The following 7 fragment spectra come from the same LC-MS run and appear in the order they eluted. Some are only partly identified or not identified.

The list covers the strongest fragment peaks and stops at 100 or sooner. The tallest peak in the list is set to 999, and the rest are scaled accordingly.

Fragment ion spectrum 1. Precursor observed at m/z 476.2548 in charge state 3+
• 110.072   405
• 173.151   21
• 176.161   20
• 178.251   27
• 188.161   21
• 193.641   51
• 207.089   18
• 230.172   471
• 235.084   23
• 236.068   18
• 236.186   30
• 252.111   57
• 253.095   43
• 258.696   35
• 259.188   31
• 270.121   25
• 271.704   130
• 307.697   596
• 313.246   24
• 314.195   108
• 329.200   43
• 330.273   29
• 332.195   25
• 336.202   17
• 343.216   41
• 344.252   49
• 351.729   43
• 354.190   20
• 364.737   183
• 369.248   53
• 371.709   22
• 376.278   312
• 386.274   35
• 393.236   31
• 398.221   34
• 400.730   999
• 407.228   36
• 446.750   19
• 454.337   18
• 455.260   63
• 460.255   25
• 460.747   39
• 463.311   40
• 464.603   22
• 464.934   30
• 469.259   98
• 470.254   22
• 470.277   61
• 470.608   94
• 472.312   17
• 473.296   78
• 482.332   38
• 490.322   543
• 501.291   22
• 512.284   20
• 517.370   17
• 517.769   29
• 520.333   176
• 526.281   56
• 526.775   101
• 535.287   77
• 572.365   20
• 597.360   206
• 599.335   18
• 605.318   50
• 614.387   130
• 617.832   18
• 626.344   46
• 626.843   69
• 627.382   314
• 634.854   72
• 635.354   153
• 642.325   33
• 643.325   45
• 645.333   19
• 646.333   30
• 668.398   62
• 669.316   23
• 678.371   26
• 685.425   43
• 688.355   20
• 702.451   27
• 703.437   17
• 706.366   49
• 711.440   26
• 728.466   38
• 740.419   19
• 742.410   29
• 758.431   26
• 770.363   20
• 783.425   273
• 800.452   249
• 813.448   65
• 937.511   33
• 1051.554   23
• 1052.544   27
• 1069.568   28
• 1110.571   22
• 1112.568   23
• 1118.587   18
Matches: {"[TMT6plex]-YM[Oxidation]ETHGSK[TMT6plex]": 0.80}
Assignments: {"230.172": "cleaved tag", "110.072": "imm(H)", "376.278": "y1", "520.333": "y3", "605.318": "b3-CH4SO", "706.366": "b4-CH4SO", "329.200": "y4^2+", "463.311": "y2", "393.236": "b1", "517.769": "y7^2+", "669.316": "b3", "470.254": "prec-H2O^3+", "770.363": "b4"}

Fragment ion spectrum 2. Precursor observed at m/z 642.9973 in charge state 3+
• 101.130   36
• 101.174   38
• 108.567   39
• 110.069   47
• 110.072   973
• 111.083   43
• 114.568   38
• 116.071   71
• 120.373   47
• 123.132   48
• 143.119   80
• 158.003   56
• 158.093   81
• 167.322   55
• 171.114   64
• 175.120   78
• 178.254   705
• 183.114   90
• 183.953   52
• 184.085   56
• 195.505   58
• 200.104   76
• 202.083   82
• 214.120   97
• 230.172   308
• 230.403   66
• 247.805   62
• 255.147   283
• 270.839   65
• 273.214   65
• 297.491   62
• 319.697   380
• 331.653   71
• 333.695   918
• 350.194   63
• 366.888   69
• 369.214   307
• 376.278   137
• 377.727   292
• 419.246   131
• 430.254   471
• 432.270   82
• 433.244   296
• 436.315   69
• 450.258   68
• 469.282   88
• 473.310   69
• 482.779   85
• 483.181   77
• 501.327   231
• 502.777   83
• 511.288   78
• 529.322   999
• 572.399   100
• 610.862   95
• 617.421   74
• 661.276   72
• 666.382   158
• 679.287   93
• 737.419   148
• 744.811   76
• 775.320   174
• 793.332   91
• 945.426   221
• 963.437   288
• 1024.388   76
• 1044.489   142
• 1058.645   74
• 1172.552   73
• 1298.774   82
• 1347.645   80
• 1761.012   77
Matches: {"[TMT6plex]-AEVHAQVGLNSGSC[Carbamidomethyl]P[Oxidation]R": 0.30}
Assignments: {"529.322": "b3", "110.072": "imm(H)", "333.695": "b4^2+", "430.254": "b2", "230.172": "cleaved tag", "369.214": "b5^2+", "433.244": "b6^2+", "963.437": "y9", "501.327": "a3", "945.426": "y9-H2O", "775.320": "y7-H2O", "666.382": "b4", "737.419": "b5", "1044.489": "y10-H2O", "679.287": "y6", "793.332": "y7", "482.779": "b7^2+", "502.777": "b8-NH3^2+", "202.083": "internal-NS", "158.093": "y1-NH3", "143.119": "internal-GL-CO", "511.288": "b8^2+", "175.120": "y1", "200.104": "internal-AQ", "1172.552": "y11-H2O", "661.276": "y6-H2O", "273.214": "a1", "171.114": "internal-GL"}

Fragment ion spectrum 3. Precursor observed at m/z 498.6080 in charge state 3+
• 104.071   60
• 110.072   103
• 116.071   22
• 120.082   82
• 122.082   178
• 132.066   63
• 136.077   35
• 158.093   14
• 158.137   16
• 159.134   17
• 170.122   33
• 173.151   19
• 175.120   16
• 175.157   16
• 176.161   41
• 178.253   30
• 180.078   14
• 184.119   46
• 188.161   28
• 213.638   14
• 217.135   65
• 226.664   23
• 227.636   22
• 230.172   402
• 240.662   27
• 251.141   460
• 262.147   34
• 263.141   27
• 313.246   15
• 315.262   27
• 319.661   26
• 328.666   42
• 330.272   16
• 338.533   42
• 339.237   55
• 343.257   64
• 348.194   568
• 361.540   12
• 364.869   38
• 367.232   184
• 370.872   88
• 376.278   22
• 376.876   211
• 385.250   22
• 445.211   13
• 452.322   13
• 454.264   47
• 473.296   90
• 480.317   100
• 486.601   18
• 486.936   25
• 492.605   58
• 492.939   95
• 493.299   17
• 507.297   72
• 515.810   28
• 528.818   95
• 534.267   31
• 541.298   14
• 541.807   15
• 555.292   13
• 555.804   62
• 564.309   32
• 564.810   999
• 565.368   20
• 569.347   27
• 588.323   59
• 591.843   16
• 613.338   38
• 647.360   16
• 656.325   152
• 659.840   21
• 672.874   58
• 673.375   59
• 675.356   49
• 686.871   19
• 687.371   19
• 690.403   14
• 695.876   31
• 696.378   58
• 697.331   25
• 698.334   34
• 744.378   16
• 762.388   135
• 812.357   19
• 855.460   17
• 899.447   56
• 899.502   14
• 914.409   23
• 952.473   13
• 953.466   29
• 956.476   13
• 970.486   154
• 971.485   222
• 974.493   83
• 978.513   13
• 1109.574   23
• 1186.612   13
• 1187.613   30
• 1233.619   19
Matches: {"[TMT6plex]-IHVTDYSNASR with an M+2 precursor": 0.45}
Assignments: {"230.172": "cleaved tag", "110.072": "imm(H)", "480.317": "b2", "343.257": "b1", "136.077": "imm(Y)", "698.334": "y6 isotope", "534.267": "y5", "315.262": "a1", "240.662": "b2^2+", "697.331": "y6", "812.357": "y7", "175.120": "y1", "158.093": "y1-NH3", "452.322": "a2"}

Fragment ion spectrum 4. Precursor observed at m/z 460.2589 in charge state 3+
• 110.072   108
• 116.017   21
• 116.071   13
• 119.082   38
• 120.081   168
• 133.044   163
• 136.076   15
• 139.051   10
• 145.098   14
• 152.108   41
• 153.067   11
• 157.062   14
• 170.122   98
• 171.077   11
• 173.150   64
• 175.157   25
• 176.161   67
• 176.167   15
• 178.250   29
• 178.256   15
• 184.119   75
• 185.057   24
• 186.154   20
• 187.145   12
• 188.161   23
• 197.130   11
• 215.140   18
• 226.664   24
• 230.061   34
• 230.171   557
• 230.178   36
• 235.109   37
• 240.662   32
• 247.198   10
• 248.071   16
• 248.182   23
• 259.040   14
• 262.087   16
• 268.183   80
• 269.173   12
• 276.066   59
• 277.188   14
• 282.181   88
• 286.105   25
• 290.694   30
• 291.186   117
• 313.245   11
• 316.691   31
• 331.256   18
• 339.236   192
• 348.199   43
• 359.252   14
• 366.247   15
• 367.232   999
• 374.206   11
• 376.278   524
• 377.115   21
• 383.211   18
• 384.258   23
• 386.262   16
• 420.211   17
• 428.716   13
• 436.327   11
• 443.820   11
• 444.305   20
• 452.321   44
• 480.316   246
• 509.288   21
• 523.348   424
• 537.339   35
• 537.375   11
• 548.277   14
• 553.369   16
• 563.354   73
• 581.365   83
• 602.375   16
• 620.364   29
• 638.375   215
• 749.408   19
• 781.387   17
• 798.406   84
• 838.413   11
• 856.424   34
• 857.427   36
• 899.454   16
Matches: {"[TMT6plex]-HLTC[Carbamidomethyl]DFK[TMT6plex]": 0.99}
Protein's organism: Desulfitobacterium hafniense
Assignments: {"367.232": "b1", "230.171": "cleaved tag", "376.278": "y1", "523.348": "y2", "480.316": "b2", "638.375": "y3", "339.236": "a1", "120.081": "imm(F)", "133.044": "imm(C(cam))", "291.186": "b3^2+", "110.072": "imm(H)", "282.181": "b3-H2O^2+", "798.406": "y4", "581.365": "b3", "184.119": "b1^2+", "563.354": "b3-H2O", "276.066": "internal-C[Carbamidomethyl]D", "452.321": "a2", "857.427": "b5 isotope", "856.424": "b5", "240.662": "b2^2+", "620.364": "y3-H2O", "377.115": "internal-TC[Carbamidomethyl]D", "215.140": "internal-LT", "781.387": "y4-NH3", "248.071": "internal-C[Carbamidomethyl]D-CO", "553.369": "a3", "899.454": "y5", "262.087": "internal-TC[Carbamidomethyl]", "359.252": "y1-NH3", "428.716": "b5^2+", "187.145": "internal-LT-CO", "838.413": "b5-H2O", "197.130": "internal-LT-H2O"}

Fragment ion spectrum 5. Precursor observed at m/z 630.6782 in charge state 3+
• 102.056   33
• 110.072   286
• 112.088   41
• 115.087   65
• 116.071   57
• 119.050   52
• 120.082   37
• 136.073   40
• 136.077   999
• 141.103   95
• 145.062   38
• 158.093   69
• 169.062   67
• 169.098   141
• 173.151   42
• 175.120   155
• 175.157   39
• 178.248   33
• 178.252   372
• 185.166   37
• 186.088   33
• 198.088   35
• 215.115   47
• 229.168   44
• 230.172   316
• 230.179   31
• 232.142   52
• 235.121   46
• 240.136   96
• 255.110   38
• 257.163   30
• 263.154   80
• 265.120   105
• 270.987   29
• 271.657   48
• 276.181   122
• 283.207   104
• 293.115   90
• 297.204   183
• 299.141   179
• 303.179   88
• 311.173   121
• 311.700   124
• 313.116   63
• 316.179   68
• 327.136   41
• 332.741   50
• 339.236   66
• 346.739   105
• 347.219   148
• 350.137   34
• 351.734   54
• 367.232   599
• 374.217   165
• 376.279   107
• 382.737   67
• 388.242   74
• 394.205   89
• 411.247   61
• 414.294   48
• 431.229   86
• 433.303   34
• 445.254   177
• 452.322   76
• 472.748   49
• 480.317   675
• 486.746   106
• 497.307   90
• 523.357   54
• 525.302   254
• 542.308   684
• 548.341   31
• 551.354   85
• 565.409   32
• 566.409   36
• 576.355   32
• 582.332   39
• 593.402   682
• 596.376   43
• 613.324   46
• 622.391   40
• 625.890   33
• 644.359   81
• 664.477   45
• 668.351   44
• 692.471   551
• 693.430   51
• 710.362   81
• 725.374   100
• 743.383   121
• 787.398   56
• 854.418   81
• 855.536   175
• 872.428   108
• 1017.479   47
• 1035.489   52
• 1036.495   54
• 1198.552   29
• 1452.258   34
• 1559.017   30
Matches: unknown

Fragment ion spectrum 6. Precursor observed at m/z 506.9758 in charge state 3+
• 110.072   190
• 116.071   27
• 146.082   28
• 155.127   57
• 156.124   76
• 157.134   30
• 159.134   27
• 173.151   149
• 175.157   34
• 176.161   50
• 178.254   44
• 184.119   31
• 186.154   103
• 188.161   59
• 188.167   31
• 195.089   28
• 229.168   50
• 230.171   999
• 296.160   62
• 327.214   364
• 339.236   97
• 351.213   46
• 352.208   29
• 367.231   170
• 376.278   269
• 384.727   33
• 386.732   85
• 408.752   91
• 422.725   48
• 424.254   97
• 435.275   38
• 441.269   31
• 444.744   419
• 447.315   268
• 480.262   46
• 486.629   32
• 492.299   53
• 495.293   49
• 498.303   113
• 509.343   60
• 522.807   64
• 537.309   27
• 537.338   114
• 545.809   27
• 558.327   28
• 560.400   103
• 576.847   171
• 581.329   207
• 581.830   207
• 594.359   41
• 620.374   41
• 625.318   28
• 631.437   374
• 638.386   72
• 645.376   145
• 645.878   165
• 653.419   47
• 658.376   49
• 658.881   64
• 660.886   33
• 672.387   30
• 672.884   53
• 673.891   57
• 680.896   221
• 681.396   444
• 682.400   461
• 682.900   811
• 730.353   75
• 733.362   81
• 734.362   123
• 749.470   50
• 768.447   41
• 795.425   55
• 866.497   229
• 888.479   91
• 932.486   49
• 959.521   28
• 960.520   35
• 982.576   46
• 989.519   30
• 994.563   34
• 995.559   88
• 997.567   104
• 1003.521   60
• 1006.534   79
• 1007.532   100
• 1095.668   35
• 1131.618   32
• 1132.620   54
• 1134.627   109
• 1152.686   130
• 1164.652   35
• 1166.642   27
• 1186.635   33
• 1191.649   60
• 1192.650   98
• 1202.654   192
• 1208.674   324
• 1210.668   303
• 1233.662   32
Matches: {"[TMT6plex]-HGLTIDALAK[TMT6plex] and a sodium ion in place of a proton (+21.982 Da), position not fixed by the fragments": 0.90}
Protein's organism: Desulfitobacterium hafniense
Assignments: {"230.171": "cleaved tag", "444.744": "b6^2+", "631.437": "y4", "376.278": "y1", "447.315": "y2", "110.072": "imm(H)", "576.847": "y9^2+", "367.231": "b1", "1152.686": "y9", "537.338": "b3", "560.400": "y3", "339.236": "a1", "424.254": "b2", "888.479": "b6", "638.386": "b4", "509.343": "a3", "982.576": "y7", "480.262": "b7^2+", "620.374": "b4-H2O", "768.447": "y5", "1095.668": "y8", "384.727": "y5^2+", "184.119": "b1^2+", "441.269": "y6^2+", "959.521": "b7"}

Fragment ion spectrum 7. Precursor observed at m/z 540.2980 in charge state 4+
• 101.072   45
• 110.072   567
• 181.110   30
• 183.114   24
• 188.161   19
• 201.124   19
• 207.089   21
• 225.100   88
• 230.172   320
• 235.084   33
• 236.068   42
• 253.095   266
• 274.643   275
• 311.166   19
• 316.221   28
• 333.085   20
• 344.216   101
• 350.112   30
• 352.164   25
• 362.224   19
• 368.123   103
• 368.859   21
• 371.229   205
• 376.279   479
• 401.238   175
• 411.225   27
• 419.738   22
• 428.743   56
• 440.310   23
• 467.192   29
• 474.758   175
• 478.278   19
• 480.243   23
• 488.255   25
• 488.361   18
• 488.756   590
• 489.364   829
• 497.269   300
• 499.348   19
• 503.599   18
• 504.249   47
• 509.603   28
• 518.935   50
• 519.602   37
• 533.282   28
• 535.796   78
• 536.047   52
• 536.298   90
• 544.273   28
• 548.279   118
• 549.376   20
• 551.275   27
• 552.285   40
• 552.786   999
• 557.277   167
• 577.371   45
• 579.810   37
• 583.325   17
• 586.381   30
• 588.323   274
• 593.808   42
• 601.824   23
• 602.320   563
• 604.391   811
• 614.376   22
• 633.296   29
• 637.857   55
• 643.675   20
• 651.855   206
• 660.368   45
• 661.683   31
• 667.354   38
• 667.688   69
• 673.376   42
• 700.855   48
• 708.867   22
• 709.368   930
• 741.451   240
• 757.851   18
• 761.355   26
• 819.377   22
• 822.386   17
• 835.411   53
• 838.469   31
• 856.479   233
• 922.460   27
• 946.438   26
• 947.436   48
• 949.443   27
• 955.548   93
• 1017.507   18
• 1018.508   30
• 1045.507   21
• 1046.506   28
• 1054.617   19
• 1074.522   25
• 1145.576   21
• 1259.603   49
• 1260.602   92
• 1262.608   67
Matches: no peptide assigned

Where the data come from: Origin (species): Desulfitobacterium hafniense DCB-2. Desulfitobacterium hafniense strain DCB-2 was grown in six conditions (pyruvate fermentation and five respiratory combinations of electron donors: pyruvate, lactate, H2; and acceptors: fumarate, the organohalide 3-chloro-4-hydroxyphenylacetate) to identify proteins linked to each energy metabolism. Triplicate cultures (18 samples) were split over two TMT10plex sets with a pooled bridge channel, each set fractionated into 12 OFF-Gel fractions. The sample: strain: DCB-2; material: cells; extract: OFF-Gel peptide fraction; fraction: 09. Peptides were produced with trypsin as the protease. Mass spectrometer: Orbitrap Fusion Lumos. Fragmentation method: HCD.